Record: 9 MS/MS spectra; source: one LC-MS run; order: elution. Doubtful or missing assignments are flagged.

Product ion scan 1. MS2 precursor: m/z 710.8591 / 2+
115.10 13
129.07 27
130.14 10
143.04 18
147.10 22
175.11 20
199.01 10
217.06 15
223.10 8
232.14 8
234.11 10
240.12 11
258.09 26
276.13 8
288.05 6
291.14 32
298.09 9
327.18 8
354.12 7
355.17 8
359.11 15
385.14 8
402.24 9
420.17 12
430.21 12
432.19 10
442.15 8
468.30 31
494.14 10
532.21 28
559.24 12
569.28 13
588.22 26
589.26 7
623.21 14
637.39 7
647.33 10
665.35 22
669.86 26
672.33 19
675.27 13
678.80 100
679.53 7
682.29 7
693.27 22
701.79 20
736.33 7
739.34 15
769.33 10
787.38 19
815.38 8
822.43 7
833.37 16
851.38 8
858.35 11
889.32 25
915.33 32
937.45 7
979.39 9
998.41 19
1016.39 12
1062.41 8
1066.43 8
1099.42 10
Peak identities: 147.10 -> y1 +K, 234.11 -> y2 +S, 291.14 -> y3 +G, 420.17 -> y4 +E, 588.22 -> y6 +PA, 675.27 -> y7 +S, 889.32 -> y9 +TL, 559.24 -> y11²⁺ +LN(+0.98), 637.39 -> y12²⁺ +R, 532.21 -> b4, 833.37 -> b7 +TLS, 129.07 -> y1-H2O, 217.06 -> y2-NH3, 815.38 -> b7-H2O, 276.13 -> a2, 701.79 -> parent-H2O²⁺, 589.26 -> y6 13C
Possible peptides:
* M(+15.99)RLN(+0.98)TLSPAEGSK (confidence 95%)
Chemical formula: C58H101N17O22S
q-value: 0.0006

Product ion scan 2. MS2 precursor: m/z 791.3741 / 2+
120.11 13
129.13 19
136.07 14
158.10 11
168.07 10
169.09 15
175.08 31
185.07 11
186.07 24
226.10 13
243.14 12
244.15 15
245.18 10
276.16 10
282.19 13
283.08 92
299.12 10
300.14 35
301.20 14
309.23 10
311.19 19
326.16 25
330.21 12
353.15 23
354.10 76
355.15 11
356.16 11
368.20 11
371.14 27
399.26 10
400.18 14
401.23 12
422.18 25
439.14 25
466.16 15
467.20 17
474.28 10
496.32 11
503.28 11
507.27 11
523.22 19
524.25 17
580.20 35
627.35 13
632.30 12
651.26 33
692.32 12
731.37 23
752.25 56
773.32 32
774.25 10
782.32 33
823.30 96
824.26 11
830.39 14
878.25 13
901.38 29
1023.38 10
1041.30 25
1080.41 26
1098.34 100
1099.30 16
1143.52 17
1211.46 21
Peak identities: 175.08 -> y1 +R, 580.20 -> y6, 651.26 -> y7 +A, 752.25 -> y8 +T, 823.30 -> y9 +A, 1098.34 -> y11 +GW(+31.99), 1211.46 -> y12 +L, 186.07 -> b2 +QG, 300.14 -> b3 +N, 371.14 -> b4 +A, 830.39 -> b8, 1023.38 -> y10-H2O, 1080.41 -> y11-H2O, 168.07 -> b2-H2O, 283.08 -> b3-NH3, 353.15 -> b4-H2O, 354.10 -> b4-NH3, 467.20 -> b5-NH3, 731.37 -> a7, 158.10 -> a2 or y1-NH3, 466.16 -> y4 or b5-H2O, 523.22 -> y5 or b6-H2O, 1041.30 -> y10 or b11-H2O, 782.32 -> parent-H2O²⁺, 120.11 -> imm(F), 355.15 -> b4-NH3 13C, 824.26 -> y9 13C, 1099.30 -> y11 13C
Possible peptides:
* QGNALGW(+31.99)ATAGGSGFR (confidence 90%)
Chemical formula: C67H100N22O23
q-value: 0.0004

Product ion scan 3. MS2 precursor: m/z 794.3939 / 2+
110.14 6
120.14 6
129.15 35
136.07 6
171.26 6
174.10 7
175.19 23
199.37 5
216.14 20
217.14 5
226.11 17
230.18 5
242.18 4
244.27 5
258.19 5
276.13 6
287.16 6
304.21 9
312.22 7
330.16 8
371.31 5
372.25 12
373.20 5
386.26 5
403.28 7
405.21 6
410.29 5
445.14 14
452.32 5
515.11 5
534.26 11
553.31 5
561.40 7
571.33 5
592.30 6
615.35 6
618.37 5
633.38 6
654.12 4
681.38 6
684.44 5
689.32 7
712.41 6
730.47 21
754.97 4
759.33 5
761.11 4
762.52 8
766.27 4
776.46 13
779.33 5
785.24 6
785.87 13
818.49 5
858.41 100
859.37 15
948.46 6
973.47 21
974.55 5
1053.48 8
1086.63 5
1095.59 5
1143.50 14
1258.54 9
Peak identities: 175.19 -> y1 +R, 304.21 -> y2 +E, 403.28 -> y3 +V, 534.26 -> y4 +M, 633.38 -> y5 +V, 858.41 -> y7 +PQ, 973.47 -> y8 +D, 1086.63 -> y9 +I, 1143.50 -> y10 +G, 1258.54 -> y11 +N(+0.98), 216.14 -> b2 +SK, 330.16 -> b3 +N, 445.14 -> b4 +N(+0.98), 730.47 -> b7 +GID, 287.16 -> y2-NH3, 386.26 -> y3-NH3, 312.22 -> b3-H2O, 712.41 -> b7-H2O, 859.37 -> y7 13C, 974.55 -> y8 13C
Possible peptides:
* SKNN(+0.98)GIDPQVMVER (confidence 99%)
Chemical formula: C65H110N20O24S
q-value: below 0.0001

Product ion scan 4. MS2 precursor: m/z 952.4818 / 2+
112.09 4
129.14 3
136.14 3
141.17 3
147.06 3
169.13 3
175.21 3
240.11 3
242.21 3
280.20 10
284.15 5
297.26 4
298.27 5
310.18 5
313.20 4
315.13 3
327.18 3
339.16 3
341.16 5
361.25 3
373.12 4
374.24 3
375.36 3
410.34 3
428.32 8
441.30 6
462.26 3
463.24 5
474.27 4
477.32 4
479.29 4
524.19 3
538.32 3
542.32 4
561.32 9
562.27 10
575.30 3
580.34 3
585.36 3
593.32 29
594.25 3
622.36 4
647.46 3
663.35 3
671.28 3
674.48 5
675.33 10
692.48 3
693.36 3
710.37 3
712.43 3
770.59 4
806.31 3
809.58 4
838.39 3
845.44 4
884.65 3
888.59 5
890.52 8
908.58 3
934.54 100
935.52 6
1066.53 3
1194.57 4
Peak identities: 147.06 -> y1 +K, 310.18 -> y2 +Y, 593.32 -> y5 +PGE, 1066.53 -> y9, 315.13 -> b2 +EK(+57.02), 428.32 -> b3 +I, 542.32 -> b4 +N, 710.37 -> b6 +PA, 935.52 -> b9 +GAP, 129.14 -> y1-H2O, 479.29 -> y4-NH3, 575.30 -> y5-H2O, 675.33 -> y6-NH3, 297.26 -> b2-H2O, 298.27 -> b2-NH3, 410.34 -> b3-H2O, 622.36 -> b5-NH3, 693.36 -> b6-NH3, 136.14 -> imm(Y), 594.25 -> y5 13C
Possible peptides:
* EK(+57.02)INPAGAPNYVPGEYK (confidence 45%)
* (+57.02)-EKINPAGAPNYVPGEYK (confidence 30%)

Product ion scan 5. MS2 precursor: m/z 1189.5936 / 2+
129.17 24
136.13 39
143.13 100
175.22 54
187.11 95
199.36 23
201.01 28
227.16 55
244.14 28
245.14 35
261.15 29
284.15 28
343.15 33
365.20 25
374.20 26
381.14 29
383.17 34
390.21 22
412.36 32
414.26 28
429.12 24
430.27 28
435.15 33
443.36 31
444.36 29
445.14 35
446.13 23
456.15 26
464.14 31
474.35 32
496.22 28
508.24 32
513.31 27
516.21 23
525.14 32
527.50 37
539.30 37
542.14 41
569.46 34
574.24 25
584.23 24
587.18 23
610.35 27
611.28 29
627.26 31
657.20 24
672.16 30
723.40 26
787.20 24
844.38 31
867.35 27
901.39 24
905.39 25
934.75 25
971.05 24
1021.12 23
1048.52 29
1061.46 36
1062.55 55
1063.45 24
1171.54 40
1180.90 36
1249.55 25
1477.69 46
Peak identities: 175.22 -> y1 +R, 474.35 -> y4 +IGE, 844.38 -> y8, 245.14 -> b2 +M(+15.99)P, 374.20 -> b3 +E, 587.18 -> b5 +VN, 227.16 -> b2-H2O
Possible peptides:
* M(+15.99)PEVNEAIPMPLGHGALEIGER picked at isotope +2 (confidence 40%)
* PMNMQLLGDAVPHAGGERRGGGR picked at isotope +2 (confidence 10%)

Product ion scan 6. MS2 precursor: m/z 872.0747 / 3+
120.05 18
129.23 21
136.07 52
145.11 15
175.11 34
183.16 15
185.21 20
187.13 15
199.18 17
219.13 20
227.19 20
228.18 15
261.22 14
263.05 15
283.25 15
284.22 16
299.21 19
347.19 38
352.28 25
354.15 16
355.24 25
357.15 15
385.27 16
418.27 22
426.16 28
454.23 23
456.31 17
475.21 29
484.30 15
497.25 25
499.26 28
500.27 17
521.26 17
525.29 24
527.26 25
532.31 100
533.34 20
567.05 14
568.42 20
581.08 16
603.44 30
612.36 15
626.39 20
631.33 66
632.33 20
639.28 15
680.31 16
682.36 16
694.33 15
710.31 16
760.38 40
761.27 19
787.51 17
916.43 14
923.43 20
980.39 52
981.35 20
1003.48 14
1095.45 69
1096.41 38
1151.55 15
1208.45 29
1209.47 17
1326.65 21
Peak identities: 175.11 -> y1 +R, 418.27 -> y4 +GSV, 475.21 -> y5 +G, 532.31 -> y6 +G, 631.33 -> y7 +V, 760.38 -> y8 +E, 923.43 -> y9 +Y, 980.39 -> y10 +G, 1095.45 -> y11 +N(+0.98), 1208.45 -> y12 +I, 456.31 -> b5, 527.26 -> b6 +A, 626.39 -> b7 +V, 145.11 -> a2, 499.26 -> a6, 136.07 -> imm(Y), 533.34 -> y6 13C, 632.33 -> y7 13C, 761.27 -> y8 13C, 981.35 -> y10 13C, 1096.41 -> y11 13C, 1209.47 -> y12 13C
Possible peptides:
* TAPEGAVANAYDM(+15.99)VIN(+0.98)GYEVGGGSVR (confidence 40%)

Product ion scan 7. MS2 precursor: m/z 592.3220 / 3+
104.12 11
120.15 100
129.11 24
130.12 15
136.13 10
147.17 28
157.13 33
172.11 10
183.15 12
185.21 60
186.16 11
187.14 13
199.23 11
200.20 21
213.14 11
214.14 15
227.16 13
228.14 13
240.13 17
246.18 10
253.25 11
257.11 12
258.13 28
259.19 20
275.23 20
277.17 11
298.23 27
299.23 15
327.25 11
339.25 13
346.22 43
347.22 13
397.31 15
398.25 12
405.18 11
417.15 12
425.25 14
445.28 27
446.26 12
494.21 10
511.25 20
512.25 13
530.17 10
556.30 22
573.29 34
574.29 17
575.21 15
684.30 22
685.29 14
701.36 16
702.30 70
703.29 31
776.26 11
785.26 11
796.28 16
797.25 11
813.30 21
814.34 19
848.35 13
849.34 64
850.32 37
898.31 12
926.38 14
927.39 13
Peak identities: 147.17 -> y1 +K, 275.23 -> y2 +Q, 346.22 -> y3 +A, 445.28 -> y4 +V, 702.30 -> y6 +QQ(+0.98), 849.34 -> y7 +F, 185.21 -> b2 +IA, 298.23 -> b3 +I, 397.31 -> b4 +V, 511.25 -> b5 +N, 813.30 -> b8 +MGN, 926.38 -> b9 +L, 258.13 -> y2-NH3, 556.30 -> y5-H2O, 157.13 -> a2, 104.12 -> imm(M), 120.15 -> imm(F), 703.29 -> y6 13C, 850.32 -> y7 13C
Possible peptides:
* IAIVNMGNLFQQ(+0.98)VAQK (confidence 55%)
* IAIVNMGNLFQ(+0.98)QVAQK (confidence 35%)

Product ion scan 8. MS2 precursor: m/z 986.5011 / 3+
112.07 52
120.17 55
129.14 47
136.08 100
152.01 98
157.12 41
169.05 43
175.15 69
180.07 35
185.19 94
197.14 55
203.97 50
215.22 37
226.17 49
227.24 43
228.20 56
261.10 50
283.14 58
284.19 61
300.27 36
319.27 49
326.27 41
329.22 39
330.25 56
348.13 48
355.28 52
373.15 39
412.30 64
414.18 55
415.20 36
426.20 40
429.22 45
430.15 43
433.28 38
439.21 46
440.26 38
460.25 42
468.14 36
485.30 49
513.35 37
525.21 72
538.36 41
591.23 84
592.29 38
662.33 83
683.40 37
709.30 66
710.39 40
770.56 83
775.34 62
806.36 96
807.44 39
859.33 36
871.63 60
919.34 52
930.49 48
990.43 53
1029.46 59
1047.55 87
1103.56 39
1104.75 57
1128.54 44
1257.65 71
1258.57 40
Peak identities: 203.97 -> y2 +GK, 319.27 -> y3 +N(+0.98), 591.23 -> y6 +GSQ, 662.33 -> y7 +A, 775.34 -> y8 +I, 990.43 -> y10 +SQ, 1103.56 -> y11 +L, 185.19 -> b2 +LA, 859.33 -> b7, 930.49 -> b8 +A, 1029.46 -> b9 +V, 1128.54 -> b10 +V, 1257.65 -> b11 +E, 770.56 -> b14²⁺ +PQG, 871.63 -> b16²⁺ +MA, 157.12 -> a2, 429.22 -> y4-H2O or b4-H2O, 120.17 -> imm(F), 592.29 -> y6 13C, 1258.57 -> b11 13C
Possible peptides:
* LADFFHQAVVEPQGMAILSQIAGSQN(+0.98)GK (confidence 98%)
Chemical formula: C131H205N35O41S
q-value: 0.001

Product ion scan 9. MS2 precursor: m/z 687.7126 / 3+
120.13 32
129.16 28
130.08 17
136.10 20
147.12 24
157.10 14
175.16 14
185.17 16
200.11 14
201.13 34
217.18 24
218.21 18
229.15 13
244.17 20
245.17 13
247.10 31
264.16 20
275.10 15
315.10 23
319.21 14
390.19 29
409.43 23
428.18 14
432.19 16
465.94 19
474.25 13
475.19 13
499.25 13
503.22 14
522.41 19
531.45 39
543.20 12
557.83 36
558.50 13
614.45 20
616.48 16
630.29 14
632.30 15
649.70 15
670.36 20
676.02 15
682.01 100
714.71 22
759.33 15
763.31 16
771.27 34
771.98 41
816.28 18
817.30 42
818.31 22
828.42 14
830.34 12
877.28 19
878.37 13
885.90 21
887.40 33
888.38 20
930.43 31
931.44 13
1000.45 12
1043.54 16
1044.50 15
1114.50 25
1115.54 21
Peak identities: 147.12 -> y1 +K, 319.21 -> y3 +TA, 390.19 -> y4 +A, 503.22 -> y5 +L, 632.30 -> y6 +E, 817.30 -> y7 +K(+57.02), 930.43 -> y8 +L, 465.94 -> y8²⁺, 1043.54 -> y9 +L, 522.41 -> y9²⁺, 1114.50 -> y10 +A, 557.83 -> y10²⁺, 614.45 -> y11²⁺ +I, 649.70 -> y12²⁺ +A, 771.27 -> y14²⁺ +NE, 885.90 -> y16²⁺ +DI, 763.31 -> b6, 200.11 -> y2-H2O, 816.28 -> b7-H2O, 682.01 -> parent-H2O³⁺, 136.10 -> imm(Y), 818.31 -> y7 13C, 931.44 -> y8 13C, 1115.54 -> y10 13C
Possible peptides:
* QYDINEAIALLK(+57.02)ELATAK (confidence 75%)

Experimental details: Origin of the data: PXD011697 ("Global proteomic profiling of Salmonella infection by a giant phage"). Source species: Salmonella phage SPN3US. Conditions of this sample: material: cells; medium: M9CA medium with glucose. The sample was digested using trypsin. Data were collected on Orbitrap Fusion Lumos. MS2 resolution: low (0.5 m/z tolerance).